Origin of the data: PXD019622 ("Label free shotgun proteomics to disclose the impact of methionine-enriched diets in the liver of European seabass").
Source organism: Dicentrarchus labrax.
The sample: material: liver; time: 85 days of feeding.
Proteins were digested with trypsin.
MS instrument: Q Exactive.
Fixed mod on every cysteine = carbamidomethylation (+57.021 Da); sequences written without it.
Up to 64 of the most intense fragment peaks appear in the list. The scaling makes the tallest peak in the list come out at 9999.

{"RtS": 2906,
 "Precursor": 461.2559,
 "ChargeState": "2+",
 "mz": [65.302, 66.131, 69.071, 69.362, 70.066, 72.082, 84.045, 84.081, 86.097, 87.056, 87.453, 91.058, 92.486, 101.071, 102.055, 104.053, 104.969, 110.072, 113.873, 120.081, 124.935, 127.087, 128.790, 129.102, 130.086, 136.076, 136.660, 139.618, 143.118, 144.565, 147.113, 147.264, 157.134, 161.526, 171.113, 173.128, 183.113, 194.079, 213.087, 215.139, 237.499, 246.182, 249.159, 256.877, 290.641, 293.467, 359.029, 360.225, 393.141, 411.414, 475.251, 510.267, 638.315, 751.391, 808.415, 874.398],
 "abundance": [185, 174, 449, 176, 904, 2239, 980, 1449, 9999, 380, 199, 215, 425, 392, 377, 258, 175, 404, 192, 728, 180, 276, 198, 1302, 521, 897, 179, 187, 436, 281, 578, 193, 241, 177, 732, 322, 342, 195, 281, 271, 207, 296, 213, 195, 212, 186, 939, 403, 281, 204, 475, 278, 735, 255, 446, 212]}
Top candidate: IGLYDNVK
Confidence: secure, 99%
PTMs: none | Theoretical neutral mass: 920.4967 Da | Bond coverage: 7 of 7 | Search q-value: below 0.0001 | Source protein: Dicarboxylate carrier UCP2 (ucp1, A0A8C4F8S6) | Residues: 93-100 | Residues the ladder does not order: none
Fragment matches: L/I immonium = 86.097, V immonium = 72.082, K-NH3 immonium = 84.081, y1-H2O = 129.102, Y immonium = 136.076, y5 = 638.315, b2 = 171.113, y1 = 147.113, y1-NH3 = 130.086, y4 = 475.251, y7 = 808.415, a2 = 143.118, y3 = 360.225, N immonium = 87.056, y2 = 246.182, int YDN = 393.141, y6 = 751.391